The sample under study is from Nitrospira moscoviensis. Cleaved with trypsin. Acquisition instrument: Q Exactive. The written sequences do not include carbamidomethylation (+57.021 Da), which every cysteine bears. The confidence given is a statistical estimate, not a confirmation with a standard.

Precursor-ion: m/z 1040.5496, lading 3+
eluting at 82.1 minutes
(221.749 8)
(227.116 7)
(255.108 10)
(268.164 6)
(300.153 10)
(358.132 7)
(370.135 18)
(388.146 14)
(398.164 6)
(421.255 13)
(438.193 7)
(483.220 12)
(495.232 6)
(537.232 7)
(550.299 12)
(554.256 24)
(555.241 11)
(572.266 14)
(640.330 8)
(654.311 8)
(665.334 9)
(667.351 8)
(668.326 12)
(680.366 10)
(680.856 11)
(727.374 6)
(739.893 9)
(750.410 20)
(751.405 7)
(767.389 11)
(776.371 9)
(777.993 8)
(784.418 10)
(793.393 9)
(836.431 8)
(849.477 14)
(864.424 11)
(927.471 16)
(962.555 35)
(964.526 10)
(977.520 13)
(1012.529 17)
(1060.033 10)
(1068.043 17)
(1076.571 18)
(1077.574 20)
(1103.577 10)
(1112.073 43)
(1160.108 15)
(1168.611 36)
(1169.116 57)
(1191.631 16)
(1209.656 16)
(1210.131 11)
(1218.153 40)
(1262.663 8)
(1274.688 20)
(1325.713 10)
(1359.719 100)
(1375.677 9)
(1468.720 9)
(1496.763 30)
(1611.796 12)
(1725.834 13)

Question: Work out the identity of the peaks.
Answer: 300.153 (b3), 388.146 (internal N(deam)GNT), 398.164 (internal PAND), 421.255 (y3), 550.299 (y4), 554.256 (b6-H2O), 555.241 (b6-NH3), 572.266 (b6), 667.351 (b7-H2O), 668.326 (b7-NH3), 680.366 (y12 2+), 739.893 (y13-H2O 2+), 750.410 (y6), 767.389 (b8-NH3), 784.418 (b8), 849.477 (y7), 927.471 (y16 2+), 962.555 (y8), 1012.529 (y18 2+), 1068.043 (y19-NH3 2+), 1076.571 (y19 2+), 1077.574 (y9), 1103.577 (y20-NH3 2+), 1112.073 (y20 2+), 1160.108 (y21-NH3 2+), 1168.611 (y21 2+), 1169.116 (y21 2+ isotope), 1191.631 (y10), 1209.656 (y22-NH3 2+), 1218.153 (y22 2+), 1262.663 (y11), 1274.688 (y23 2+), 1359.719 (y12), 1496.763 (y13), 1611.796 (y14), 1725.834 (y15)

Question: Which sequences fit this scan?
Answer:
#1 AIN(deam)GNTIVLAQGLKNDHPANDIVTVEFVR - 95%